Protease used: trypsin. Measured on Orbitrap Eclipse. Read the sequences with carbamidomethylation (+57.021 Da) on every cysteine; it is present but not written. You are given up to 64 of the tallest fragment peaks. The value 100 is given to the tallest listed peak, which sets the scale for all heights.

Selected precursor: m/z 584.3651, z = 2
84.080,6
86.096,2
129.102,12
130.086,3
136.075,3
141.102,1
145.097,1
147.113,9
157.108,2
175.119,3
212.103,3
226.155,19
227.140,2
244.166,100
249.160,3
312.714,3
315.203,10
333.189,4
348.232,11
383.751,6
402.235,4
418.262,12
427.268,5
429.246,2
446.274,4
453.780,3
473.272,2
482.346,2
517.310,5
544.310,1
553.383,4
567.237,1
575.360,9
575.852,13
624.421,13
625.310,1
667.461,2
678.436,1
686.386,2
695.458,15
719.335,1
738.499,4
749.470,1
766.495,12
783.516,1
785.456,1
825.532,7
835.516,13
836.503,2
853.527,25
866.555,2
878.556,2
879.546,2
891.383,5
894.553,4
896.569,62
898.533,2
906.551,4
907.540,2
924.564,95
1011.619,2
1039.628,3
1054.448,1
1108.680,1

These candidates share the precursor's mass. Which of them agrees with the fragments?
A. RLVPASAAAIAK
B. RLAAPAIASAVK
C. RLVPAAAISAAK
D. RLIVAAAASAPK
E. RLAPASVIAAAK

Answer D: RLIVAAAASAPK.

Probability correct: 0.99
Peak labels:
y1 147.113
y2 244.166
y3 315.203
y4 402.235
y5 473.272
y6 544.310
y8 686.386
y9 785.456
y10 898.533
y11 1011.619
b4 482.346
b5 553.383
b6 624.421
b6^2 312.714
b7 695.458
b7^2 348.232
b8 766.495
b8^2 383.751
b9 853.527
b9^2 427.268
b10 924.564
y1-18 129.102
y1-17 130.086
y2-18 226.155
y2-17 227.140
b7-17 678.436
b8-17 749.470
b9-18 835.516
b9-17 836.503
b9-18^2 418.262
b10-18 906.551
b10-17 907.540
b10-18^2 453.780
a7 667.461
a8 738.499
a9 825.532
a10 896.569
precursor-18^2 575.360
precursor-17^2 575.852
imm(K-17) 84.080
imm(L/I) 86.096